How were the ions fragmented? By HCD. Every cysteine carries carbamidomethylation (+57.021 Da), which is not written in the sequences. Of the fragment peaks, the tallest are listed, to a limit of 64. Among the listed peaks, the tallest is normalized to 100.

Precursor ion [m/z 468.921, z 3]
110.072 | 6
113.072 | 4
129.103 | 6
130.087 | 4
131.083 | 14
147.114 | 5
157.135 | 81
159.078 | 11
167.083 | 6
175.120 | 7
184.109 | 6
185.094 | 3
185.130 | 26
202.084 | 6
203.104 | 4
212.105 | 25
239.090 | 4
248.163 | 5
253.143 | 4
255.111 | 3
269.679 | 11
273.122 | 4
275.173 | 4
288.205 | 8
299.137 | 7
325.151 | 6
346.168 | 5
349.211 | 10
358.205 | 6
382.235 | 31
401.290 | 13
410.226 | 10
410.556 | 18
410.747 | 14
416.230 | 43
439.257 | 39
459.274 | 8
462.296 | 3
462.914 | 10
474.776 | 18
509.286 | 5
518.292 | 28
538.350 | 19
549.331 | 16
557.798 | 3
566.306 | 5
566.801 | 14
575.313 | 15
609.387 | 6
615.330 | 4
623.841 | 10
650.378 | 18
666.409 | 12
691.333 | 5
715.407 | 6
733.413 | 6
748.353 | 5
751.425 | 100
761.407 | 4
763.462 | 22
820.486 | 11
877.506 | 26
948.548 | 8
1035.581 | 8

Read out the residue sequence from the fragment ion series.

The precursor ion at m/z 468.921 carries charge 3+, so its neutral mass is 1403.741 Da.

Beginning at water plus a proton (19.018), read the y ions from the C-terminus:
y1 175.120: +156.102 = R
y2 288.205: +113.085 = L/I
y3 401.290: +113.085 = L/I
y4 538.350: +137.060 = H
y5 609.387: +71.037 = A
y6 666.409: +57.022 = G
y7 763.462: +97.053 = P
y8 820.486: +57.024 = G
y9 877.506: +57.020 = G
y10 948.548: +71.042 = A
y11 1035.581: +87.033 = S
The last y ion falls 369.17 short of MH+, which corresponds to unidentified residues

Sequence with mass gaps: [369.17 Da]SAGGPGAHLLR. Mass does not tell L from I, so L stands for either.

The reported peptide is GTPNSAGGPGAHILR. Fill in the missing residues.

369.17 Da is GTPN, whose residues add up to 369.165.
Whole peptide: calculated 1403.727 Da, measured 1403.741.

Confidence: near certain
Fragment ions: 416.23: y13^3; 439.26: y9^2; 382.24: y7^2; 518.29: y11^2; 877.51: y9; 212.11: int(PN); 763.46: y7; 538.35: y4; 474.78: y10^2; 575.31: y12^2; 131.08: a2; 410.75: y8^2; 566.80: y12-NH3^2; 401.29: y3; 666.41: y6; 159.08: b2; 820.49: y8; 269.68: y4^2; 623.84: y13^2; 462.91: precursor-H2O^3; 948.55: y10; 1035.58: y11; 288.21: y2; 299.14: int(PNS); 175.12: y1; 184.11: int(PN-CO); 202.08: int(NS); 110.07: immonium H; 609.39: y5; 509.29: y11-H2O^2; 566.31: y12-H2O^2; 273.12: int(NSA); 615.33: y13-NH3^2; 255.11: int(NSA-H2O)